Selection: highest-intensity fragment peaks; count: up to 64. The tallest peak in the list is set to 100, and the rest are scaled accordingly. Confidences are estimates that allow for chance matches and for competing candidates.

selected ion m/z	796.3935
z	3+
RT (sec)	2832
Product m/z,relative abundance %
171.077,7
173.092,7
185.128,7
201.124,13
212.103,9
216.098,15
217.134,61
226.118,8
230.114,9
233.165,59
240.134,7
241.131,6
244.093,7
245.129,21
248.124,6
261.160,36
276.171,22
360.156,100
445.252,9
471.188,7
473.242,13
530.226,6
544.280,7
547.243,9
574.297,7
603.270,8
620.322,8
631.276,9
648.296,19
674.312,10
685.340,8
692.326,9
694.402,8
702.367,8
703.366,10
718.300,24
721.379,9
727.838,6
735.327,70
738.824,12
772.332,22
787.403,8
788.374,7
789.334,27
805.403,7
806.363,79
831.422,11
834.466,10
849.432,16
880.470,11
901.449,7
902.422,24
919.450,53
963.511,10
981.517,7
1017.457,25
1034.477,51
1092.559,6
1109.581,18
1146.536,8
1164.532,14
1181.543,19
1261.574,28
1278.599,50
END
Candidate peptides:
1) IFFKGTWTQPFDLASTREEN	0.99
Mods: none
Formula: C110H159N27O33
Monoisotopic mass: 2386.1594 Da
Share of listed intensity explained: 76%
Backbone bonds with an ion: 11 of 19
Protein match: Corticosteroid-binding globulin (SERPINA6, P08185)
Location: 201-220
Taxon: Homo sapiens
Neutral mass: 2386.159 Da
Residues the ladder does not order: I1-F2, F3-W7, R17-N20
Marked peaks: {"int(LA)": 185.128, "int(TQ-H2O)": 212.103, "int(PF-CO)": 217.134, "int(QP)": 226.118, "int(TQ)": 230.114, "a2+": 233.165, "y2-H2O+": 244.093, "int(PF)": 245.129, "b2+": 261.160, "int(FK)": 276.171, "int(PFD)": 360.156, "int(PFDL)": 473.242, "y4-NH3+": 530.226, "int(PFDLA)": 544.280, "y4+": 547.243, "y5-NH3+": 631.276, "y5+": 648.296, "y6-NH3+": 718.300, "y6+": 735.327, "y7-NH3+": 789.334, "y7+": 806.363, "b7+": 880.470, "y8-NH3+": 902.422, "y8+": 919.450, "b8-H2O+": 963.511, "b8+": 981.517, "y9-NH3+": 1017.457, "y9+": 1034.477, "b9-NH3+": 1092.559, "b9+": 1109.581, "y10+": 1181.543, "y11-NH3+": 1261.574, "y11+": 1278.599}

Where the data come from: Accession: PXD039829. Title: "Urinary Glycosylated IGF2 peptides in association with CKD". The sample material stems from Homo sapiens. Recorded for this sample: material: urine; method: CE-MS/MS, Orbitrap Velos, positive mode, HCD. A protease was not used on the sample before the peptides were measured.